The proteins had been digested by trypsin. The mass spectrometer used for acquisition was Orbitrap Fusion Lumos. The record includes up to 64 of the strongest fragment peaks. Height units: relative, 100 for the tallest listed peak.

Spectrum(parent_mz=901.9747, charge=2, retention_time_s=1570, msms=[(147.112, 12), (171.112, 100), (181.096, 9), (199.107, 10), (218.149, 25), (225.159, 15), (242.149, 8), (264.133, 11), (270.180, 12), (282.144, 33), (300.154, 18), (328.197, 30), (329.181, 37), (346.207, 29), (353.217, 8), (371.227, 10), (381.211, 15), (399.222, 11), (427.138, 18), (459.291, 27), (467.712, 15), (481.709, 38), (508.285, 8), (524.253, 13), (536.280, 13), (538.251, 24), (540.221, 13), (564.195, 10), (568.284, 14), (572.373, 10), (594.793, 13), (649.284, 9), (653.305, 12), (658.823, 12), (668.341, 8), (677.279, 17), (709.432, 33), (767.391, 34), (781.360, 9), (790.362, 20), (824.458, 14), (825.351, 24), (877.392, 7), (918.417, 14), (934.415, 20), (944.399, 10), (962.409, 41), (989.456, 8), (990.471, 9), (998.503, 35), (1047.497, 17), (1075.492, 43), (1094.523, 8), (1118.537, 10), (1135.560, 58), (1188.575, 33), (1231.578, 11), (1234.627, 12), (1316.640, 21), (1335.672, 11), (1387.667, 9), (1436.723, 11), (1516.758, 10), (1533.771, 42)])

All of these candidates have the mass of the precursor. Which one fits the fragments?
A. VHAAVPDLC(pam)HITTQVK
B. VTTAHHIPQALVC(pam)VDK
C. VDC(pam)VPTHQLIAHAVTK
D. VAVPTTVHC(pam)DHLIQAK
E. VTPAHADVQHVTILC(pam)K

The answer is D.

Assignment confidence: probable, 90%
Fragment assignments: y1 147.112 | b2 171.112 | int. PT-H2O 181.096 | int. PT 199.107 | y2 218.149 | int. IQ 242.149 | b3 270.180 | int. PTT-H2O 282.144 | int. PTT 300.154 | y3-H2O 328.197 | y3-NH3 329.181 | y3 346.207 | int. VPTT 399.222 | int. HC(pam)D 427.138 | y4 459.291 | int. PTTVH 536.280 | int. C(pam)DHL 540.221 | int. HC(pam)DH 564.195 | y9++ 568.284 | y5 572.373 | y11++ 668.341 | y6 709.432 | y13++ 767.391 | y7 824.458 | y8 998.503 | b10 1094.523 | y9-NH3 1118.537 | y9 1135.560 | b11 1231.578 | y10 1234.627 | y11 1335.672 | y12 1436.723 | y13-NH3 1516.758 | y13 1533.771